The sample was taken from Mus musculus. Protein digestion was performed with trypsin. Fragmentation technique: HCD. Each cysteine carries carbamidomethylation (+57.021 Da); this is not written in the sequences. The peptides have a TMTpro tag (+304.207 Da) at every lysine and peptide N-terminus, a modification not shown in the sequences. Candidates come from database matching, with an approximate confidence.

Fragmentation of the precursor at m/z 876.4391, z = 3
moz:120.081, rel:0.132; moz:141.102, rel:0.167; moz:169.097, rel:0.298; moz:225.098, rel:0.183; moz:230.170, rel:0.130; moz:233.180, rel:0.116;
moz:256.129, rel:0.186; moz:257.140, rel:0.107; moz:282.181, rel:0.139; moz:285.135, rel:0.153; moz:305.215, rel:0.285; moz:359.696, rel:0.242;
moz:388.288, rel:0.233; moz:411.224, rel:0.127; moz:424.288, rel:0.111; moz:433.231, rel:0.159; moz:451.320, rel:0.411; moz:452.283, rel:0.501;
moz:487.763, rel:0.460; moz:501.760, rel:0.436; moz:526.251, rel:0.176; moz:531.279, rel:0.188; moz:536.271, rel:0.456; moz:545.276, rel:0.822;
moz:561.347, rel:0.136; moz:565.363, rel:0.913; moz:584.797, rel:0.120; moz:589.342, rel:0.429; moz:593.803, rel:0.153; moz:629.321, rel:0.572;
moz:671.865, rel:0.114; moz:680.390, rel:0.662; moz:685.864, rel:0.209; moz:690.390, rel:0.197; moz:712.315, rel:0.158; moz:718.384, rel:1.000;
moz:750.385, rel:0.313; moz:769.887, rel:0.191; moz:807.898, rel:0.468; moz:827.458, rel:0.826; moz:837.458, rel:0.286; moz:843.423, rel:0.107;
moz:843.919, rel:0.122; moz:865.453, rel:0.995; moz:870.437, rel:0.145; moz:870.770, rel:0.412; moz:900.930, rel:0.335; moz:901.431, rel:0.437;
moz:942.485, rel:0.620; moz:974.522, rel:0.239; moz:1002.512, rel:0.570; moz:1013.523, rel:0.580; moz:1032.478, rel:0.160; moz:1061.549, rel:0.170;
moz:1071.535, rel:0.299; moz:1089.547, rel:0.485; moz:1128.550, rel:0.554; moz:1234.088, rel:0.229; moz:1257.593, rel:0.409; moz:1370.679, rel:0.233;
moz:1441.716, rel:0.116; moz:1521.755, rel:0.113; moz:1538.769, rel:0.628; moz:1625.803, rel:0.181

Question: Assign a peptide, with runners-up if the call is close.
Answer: FHEFHSPALEDADFDNK (99%)

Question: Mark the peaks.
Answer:
mz,ion
451.320,y1
565.363,y2
680.390,y3
827.458,y4
942.485,y5
1013.523,y6
1128.550,y7
1257.593,y8
1370.679,y9
1441.716,y10
1538.769,y11
769.887,y11²⁺
1625.803,y12
452.283,b1
589.342,b2
718.384,b3
359.696,b3²⁺
865.453,b4
433.231,b4²⁺
1002.512,b5
501.760,b5²⁺
1089.547,b6
545.276,b6²⁺
593.803,b7²⁺
629.321,b8²⁺
685.864,b9²⁺
750.385,b10²⁺
807.898,b11²⁺
843.423,b12²⁺
900.930,b13²⁺
1071.535,b6-H2O
536.271,b6-H2O²⁺
584.797,b7-H2O²⁺
424.288,a1
561.347,a2
690.390,a3
837.458,a4
974.522,a5
1061.549,a6
870.437,precursor-H2O³⁺
870.770,precursor-NH3³⁺
141.102,int PA-CO
169.097,int PA
225.098,int HS
256.129,int SPA
257.140,int FH-CO
282.181,int PAL
285.135,int FH
411.224,int PALE
526.251,int PALED
120.081,immonium F
305.215,whole tag
843.919,b12²⁺ 13C
901.431,b13²⁺ 13C